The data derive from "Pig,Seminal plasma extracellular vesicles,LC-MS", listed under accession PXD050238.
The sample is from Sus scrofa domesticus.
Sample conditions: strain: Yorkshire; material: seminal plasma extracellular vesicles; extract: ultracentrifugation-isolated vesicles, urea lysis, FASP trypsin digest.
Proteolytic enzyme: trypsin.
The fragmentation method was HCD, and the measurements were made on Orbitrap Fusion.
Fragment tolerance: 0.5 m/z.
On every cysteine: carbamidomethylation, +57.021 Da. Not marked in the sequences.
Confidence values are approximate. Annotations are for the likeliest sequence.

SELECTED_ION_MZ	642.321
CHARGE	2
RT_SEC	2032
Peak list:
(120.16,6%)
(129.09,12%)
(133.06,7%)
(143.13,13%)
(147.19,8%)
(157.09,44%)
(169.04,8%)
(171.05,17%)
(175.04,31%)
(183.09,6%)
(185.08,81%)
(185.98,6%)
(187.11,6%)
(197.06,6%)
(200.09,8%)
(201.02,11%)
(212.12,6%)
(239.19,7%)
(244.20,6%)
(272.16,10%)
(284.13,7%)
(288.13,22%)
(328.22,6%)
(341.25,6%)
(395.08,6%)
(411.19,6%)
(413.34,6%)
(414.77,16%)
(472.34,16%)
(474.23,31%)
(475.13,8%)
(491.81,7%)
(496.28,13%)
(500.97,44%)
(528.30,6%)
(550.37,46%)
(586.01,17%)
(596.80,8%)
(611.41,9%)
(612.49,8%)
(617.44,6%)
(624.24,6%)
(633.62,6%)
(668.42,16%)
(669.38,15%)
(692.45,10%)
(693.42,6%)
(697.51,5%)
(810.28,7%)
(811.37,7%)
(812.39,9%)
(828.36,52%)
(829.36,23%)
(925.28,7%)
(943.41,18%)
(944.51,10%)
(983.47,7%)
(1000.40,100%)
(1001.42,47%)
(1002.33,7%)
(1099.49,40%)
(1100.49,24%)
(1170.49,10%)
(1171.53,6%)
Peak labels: y1 = 175.04, y2 = 288.13, y3 = 474.23, y4 = 611.41, y5 = 668.42, y6 = 828.36, y6^2 = 414.77, y7 = 943.41, y7^2 = 472.34, y8 = 1000.40, y8^2 = 500.97, y9 = 1099.49, y9^2 = 550.37, y10 = 1170.49, y10^2 = 586.01, b2 = 185.08, b3 = 284.13, b4 = 341.25, b8 = 810.28, y7-H2O = 925.28, y8-NH3 = 983.47, a2 or y1-H2O = 157.09, y3 iso1 = 475.13, y6 iso1 = 829.36, y7 iso1 = 944.51, y8 iso1 = 1001.42, y9 iso1 = 1100.49, y10 iso1 = 1171.53
Candidate peptides:
* LAVGDCGHWLR | 0.99
Calculated mass: 1282.6241 Da; Explained intensity: 72%; Precursor neutral mass: 1282.627 Da; Stretches of unproven order: none